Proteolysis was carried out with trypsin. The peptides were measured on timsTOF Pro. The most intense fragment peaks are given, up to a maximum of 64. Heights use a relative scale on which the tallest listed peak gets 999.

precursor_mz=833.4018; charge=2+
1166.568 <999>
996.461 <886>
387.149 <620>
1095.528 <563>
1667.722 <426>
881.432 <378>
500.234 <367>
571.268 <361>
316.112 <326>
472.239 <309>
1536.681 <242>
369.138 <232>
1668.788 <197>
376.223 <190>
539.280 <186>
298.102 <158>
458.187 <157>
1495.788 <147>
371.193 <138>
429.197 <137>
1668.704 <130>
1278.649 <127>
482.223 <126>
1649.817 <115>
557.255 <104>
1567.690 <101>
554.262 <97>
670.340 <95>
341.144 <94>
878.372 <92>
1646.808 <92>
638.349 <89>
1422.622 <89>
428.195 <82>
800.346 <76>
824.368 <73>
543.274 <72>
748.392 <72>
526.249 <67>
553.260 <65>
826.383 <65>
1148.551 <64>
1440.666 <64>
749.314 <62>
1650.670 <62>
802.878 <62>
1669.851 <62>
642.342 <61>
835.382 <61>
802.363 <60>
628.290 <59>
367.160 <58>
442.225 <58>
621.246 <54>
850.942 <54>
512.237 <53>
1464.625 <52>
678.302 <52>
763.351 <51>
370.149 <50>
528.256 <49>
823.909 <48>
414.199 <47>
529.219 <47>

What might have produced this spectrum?
EADAIAVDGGEVYTAGK
ID confidence: confident, 99%

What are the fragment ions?
1166.568 → y12
996.461 → y10
387.149 → b4
1095.528 → y11
881.432 → y9
500.234 → b5
571.268 → b6
316.112 → b3
472.239 → a5
369.138 → b4-H2O
376.223 → y4
539.280 → y5
298.102 → b3-H2O
371.193 → internal ADAI
482.223 → b5-H2O
670.340 → b7
638.349 → y6
824.368 → b9-H2O
543.274 → a6
553.260 → b6-H2O
1148.551 → y12-H2O
642.342 → a7

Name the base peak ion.
For m/z 1166.568, the assignment is y12: the last 12 residues (AVDGGEVYTAGK), charge 1+.

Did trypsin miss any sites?
Missed cleavages: none.